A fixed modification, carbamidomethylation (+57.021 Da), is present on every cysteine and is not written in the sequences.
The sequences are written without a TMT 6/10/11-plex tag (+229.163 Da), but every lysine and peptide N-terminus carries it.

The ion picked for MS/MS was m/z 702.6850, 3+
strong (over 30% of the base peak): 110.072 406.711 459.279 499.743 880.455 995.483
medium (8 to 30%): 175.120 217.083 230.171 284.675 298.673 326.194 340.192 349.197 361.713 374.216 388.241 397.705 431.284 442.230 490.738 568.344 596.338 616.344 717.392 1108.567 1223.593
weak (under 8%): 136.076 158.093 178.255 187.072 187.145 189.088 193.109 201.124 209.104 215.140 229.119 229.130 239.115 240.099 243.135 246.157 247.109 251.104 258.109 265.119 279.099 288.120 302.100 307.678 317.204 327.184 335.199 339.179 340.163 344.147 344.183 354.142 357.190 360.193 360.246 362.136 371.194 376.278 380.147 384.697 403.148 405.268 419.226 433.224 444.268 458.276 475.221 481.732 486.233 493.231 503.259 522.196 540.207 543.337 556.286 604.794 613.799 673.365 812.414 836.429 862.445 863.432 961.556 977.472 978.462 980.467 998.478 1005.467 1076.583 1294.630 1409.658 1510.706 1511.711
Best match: SAAHTDADIDYTLEQAR [0.99]
Modifications: only the fixed ones
Elemental formula: C86[13C]4H141N24[15N]O33
Theoretical neutral mass: 2105.0228 Da
Precursor mass error: +4.9 ppm
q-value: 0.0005
Observed mass: 2105.033 Da
Peptide ends: one end was not made by the enzyme
Explained peaks: 459.279 [b3]; 110.072 [immonium H]; 406.711 [b6^2]; 499.743 [b8^2]; 880.455 [y7]; 995.483 [y8]; 388.241 [b2]; 298.673 [b4^2]; 397.705 [b6-H2O^2]; 490.738 [b8-H2O^2]; 717.392 [y6]; 596.338 [b4]; 431.284 [a3]; 1108.567 [y9]; 175.120 [y1]; 616.344 [y5]; 374.216 [y3]; 349.197 [b5^2]; 442.230 [b7^2]; 568.344 [a4]; 230.171 [cleaved tag]; 217.083 [internal-TD]; 1223.593 [y10]; 340.192 [b5-H2O^2]; 503.259 [y4]; 613.799 [b10^2]; 1294.630 [y11]; 317.204 [b1]; 360.246 [a2]; 136.076 [immonium Y]; 998.478 [b8]; 380.147 [internal-DYT]; 158.093 [y1-NH3]; 251.104 [internal-DY-CO]; 362.136 [internal-DYT-H2O]; 812.414 [b6]; 604.794 [b10-H2O^2]; 302.100 [internal-DAD]; 1409.658 [y12]; 403.148 [internal-TDAD]; 246.157 [y2]; 357.190 [y3-NH3]; 433.224 [b7-H2O^2]; 229.130 [y2-NH3]; 201.124 [internal-DI-CO]; 215.140 [internal-TL]; 187.145 [internal-TL-CO]; 240.099 [internal-EQ-H2O]; 288.120 [internal-TDA]; 279.099 [internal-DY]; 258.109 [internal-EQ]; 978.462 [y8-NH3]; 229.119 [internal-DI]; 243.135 [internal-LE]; 862.445 [y7-H2O]; 239.115 [internal-HT]; 371.194 [internal-LEQ]; 189.088 [internal-TD-CO]; 354.142 [internal-HTD]; 344.183 [internal-TLE]; 863.432 [y7-NH3]; 187.072 [internal-DA]; 344.147 [internal-DID]; 486.233 [y4-NH3]; 556.286 [b9^2]; 1511.711 [y13 M+1]; 977.472 [y8-H2O]; 493.231 [internal-IDYT]; 247.109 [internal-YT-H2O]; 1510.706 [y13]; 265.119 [internal-YT]; 980.467 [b8-H2O]; 209.104 [internal-AH]

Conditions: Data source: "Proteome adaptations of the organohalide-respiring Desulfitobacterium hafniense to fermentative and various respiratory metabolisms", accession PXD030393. The sample was obtained from Desulfitobacterium hafniense DCB-2. The sample: strain: DCB-2; material: cells; extract: OFF-Gel peptide fraction; fraction: 01. Protease used: trypsin. Acquisition: HCD on Orbitrap Fusion Lumos.